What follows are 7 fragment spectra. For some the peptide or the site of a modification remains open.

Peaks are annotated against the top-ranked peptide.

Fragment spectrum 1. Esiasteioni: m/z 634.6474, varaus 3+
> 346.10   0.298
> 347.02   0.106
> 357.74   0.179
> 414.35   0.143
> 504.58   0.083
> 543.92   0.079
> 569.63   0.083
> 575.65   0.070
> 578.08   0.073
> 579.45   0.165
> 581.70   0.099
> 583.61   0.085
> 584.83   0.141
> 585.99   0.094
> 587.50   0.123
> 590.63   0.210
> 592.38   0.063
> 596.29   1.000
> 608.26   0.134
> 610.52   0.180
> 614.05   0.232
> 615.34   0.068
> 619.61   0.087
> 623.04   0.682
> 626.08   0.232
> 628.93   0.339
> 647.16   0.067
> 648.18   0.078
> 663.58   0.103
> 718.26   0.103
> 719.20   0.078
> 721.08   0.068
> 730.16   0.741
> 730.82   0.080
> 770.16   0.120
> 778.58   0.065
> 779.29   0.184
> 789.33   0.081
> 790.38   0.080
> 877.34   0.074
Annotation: 346.10 -> y3 +GNR | 647.16 -> y6 +SVD | 718.26 -> y7 +A | 789.33 -> y8 +A | 779.29 -> b13++ | 357.74 -> b5-H3PO4++ | 414.35 -> b6-H3PO4++ | 543.92 -> b9-H3PO4++ | 579.45 -> b10-H3PO4++ | 623.04 -> b11-H3PO4++ | 730.16 -> b13-H3PO4++
What it could be:
  (tmt)-SRTAS(ph)LTSAASVDGNR 0.70
  (tmt)-S(ph)RTASLTSAASVDGNR 0.10
  (tmt)-SRT(ph)ASLTSAASVDGNR 0.10
  (tmt)-SRTASLTS(ph)AASVDGNR 0.05
Observed mass: 1900.920 Da

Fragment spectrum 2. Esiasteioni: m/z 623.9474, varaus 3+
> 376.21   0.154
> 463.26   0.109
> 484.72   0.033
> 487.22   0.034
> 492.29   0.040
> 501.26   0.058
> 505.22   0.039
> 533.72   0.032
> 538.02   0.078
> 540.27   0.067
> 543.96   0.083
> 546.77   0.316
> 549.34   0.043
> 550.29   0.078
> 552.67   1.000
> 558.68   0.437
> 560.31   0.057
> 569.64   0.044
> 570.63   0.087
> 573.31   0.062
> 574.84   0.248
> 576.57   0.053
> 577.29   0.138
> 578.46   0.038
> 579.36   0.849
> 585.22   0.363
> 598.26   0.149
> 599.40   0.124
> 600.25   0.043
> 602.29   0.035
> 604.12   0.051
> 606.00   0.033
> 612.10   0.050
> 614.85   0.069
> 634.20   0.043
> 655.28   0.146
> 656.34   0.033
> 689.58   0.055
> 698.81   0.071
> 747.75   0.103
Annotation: 376.21 -> y1 +K(tmt) | 463.26 -> y2 +S | 577.29 -> y3 +N | 552.67 -> y7++ | 487.22 -> b2 +(tmt)-EQ | 598.26 -> b8-H3PO4++ | 655.28 -> b9-H3PO4++ | 578.46 -> y3 M+1
What it could be:
  (tmt)-EQLS(ph)TS(ph)EENSK(tmt) 0.65
  (tmt)-EQLS(ph)T(ph)SEENSK(tmt) 0.20
  (tmt)-EQLST(ph)S(ph)EENSK(tmt) 0.10
Observed mass: 1868.820 Da

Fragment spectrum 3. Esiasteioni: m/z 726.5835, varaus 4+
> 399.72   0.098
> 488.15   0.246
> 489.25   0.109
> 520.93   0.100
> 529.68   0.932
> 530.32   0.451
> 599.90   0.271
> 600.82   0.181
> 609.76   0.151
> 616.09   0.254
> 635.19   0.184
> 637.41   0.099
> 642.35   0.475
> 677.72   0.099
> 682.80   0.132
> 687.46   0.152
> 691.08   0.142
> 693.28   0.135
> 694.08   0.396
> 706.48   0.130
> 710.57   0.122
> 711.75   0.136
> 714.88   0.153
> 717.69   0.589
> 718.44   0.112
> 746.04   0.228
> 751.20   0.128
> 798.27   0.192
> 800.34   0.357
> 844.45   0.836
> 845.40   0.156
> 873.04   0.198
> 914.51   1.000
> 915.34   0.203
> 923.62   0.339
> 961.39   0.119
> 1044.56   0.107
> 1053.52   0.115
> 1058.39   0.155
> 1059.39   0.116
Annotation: none made
What it could be: no peptide assigned
Observed mass: 2902.305 Da

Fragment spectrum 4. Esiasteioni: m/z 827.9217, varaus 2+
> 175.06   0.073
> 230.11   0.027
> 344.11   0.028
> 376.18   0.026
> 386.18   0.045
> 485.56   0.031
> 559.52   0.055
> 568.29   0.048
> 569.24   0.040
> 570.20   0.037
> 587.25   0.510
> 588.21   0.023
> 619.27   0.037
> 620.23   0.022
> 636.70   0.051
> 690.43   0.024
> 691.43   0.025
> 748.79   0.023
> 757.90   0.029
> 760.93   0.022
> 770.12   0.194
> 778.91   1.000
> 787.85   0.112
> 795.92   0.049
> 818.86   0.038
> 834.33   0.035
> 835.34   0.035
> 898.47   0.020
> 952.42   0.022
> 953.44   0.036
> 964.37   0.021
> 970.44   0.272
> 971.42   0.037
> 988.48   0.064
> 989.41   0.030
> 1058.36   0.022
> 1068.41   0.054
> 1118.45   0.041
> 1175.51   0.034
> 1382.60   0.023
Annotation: 175.06 -> y1 +R | 587.25 -> y5 | 386.18 -> b1 +(tmt)-R | 953.44 -> b6 | 1068.41 -> b7 +D | 1058.36 -> y10-H3PO4 | 568.29 -> b3-H3PO4 | 970.44 -> b7-H3PO4 | 1382.60 -> b11-H3PO4 | 778.91 -> precursor-H3PO4++ | 818.86 -> precursor-H2O++ | 588.21 -> y5 M+1
What it could be:
  (tmt)-RLS(ph)SLSDPVSER 0.70
  (tmt)-RLSSLS(ph)DPVSER 0.20
  (tmt)-RLSS(ph)LSDPVSER 0.10
Observed mass: 1653.829 Da

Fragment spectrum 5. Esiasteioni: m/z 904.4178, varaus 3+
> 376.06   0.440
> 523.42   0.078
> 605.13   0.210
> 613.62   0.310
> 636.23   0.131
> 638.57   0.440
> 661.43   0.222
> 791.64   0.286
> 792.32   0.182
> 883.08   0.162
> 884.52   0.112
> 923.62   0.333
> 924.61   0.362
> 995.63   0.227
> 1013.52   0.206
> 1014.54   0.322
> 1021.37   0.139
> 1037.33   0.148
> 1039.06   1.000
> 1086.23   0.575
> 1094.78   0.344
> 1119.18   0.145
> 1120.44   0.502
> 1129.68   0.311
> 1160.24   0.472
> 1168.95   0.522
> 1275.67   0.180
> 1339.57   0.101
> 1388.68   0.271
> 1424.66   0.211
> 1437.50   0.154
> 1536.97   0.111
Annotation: none made
What it could be: no reliable match
Observed mass: 2710.232 Da

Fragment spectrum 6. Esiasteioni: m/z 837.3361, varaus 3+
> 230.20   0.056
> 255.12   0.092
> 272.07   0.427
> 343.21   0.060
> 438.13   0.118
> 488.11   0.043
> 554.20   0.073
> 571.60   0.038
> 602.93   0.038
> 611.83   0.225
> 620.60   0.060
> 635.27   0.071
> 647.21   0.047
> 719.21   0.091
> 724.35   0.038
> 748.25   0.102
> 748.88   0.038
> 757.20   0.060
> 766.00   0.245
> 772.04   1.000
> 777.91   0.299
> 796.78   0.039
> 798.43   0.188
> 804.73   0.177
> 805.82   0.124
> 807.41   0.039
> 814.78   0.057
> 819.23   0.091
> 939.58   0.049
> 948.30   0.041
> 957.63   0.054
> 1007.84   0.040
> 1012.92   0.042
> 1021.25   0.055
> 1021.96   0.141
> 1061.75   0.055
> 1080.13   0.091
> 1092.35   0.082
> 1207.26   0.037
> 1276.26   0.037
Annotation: 272.07 -> y2 +PR | 488.11 -> y4 +SE | 635.27 -> y5 +F | 343.21 -> b1 +(tmt)-L | 719.21 -> b5 | 438.13 -> b6++ +R | 255.12 -> y2-NH3 | 819.23 -> y7-H3PO4 | 1092.35 -> y10-H3PO4 | 948.30 -> y16-H3PO4++ | 554.20 -> b8-H3PO4++ | 611.83 -> b9-H3PO4++ | 647.21 -> b10-H3PO4++ | 748.25 -> b12-H3PO4++ | 804.73 -> precursor-H3PO4+++
What it could be:
  (tmt)-LSSSDRYS(ph)DASDDS(ph)FSEPR 0.65
  (tmt)-LSS(ph)SDRYSDASDDS(ph)FSEPR 0.10
  (tmt)-LSSS(ph)DRYSDASDDS(ph)FSEPR 0.10
  (tmt)-LS(ph)SSDRYSDASDDS(ph)FSEPR 0.10
Observed mass: 2508.986 Da

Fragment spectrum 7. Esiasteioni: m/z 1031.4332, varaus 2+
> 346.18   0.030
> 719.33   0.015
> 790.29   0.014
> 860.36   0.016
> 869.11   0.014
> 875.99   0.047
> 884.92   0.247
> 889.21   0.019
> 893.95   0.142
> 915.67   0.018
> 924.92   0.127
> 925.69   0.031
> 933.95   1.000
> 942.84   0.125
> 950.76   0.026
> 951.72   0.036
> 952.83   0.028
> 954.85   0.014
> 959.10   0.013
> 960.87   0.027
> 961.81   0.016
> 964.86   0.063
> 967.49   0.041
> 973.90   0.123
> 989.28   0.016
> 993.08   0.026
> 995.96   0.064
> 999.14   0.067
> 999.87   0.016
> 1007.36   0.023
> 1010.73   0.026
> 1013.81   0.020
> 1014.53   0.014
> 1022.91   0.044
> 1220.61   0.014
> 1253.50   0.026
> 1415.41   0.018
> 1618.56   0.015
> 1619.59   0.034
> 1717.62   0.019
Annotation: none made
What it could be: no peptide assigned
Observed mass: 2060.852 Da

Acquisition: Derived from Homo sapiens. Data were collected on Orbitrap Fusion. Fragment masses are of low resolution, good to about 0.5 m/z.